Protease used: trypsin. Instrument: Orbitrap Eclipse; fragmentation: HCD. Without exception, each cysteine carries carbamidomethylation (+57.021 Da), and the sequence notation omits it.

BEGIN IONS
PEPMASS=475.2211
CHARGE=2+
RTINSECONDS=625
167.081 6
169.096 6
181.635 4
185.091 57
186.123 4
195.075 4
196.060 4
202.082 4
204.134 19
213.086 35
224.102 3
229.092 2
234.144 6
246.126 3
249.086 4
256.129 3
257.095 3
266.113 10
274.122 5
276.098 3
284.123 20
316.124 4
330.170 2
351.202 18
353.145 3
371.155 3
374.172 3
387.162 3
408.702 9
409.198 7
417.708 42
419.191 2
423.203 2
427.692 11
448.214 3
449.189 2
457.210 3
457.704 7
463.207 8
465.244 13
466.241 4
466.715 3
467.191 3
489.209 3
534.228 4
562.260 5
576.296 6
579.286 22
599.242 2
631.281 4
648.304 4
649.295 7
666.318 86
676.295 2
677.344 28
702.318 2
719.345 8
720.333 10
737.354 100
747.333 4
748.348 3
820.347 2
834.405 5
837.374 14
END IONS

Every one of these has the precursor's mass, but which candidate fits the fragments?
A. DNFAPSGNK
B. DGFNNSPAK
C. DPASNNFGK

C: DPASNNFGK. Matching the b and y ions to the spectrum gives 2 for A, 2 for B and 12 for C.

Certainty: confident
Matched peaks:
- 169.096: int(PA)
- 185.091: a2
- 186.123: y2-H2O
- 195.075: b2-H2O
- 202.082: int(SN)
- 204.134: y2
- 213.086: b2
- 229.092: int(NN)
- 256.129: a3
- 266.113: b3-H2O
- 284.123: b3
- 316.124: int(SNN)
- 351.202: y3
- 353.145: b4-H2O
- 371.155: b4
- 387.162: int(ASNN)
- 408.702: y8-H2O++
- 409.198: y8-NH3++
- 417.708: y8++
- 448.214: y4-NH3
- 465.244: y4
- 467.191: b5-H2O
- 562.260: y5-NH3
- 579.286: y5
- 599.242: b6
- 631.281: int(PASNNF)
- 648.304: y6-H2O
- 649.295: y6-NH3
- 666.318: y6
- 719.345: y7-H2O
- 720.333: y7-NH3
- 737.354: y7
- 834.405: y8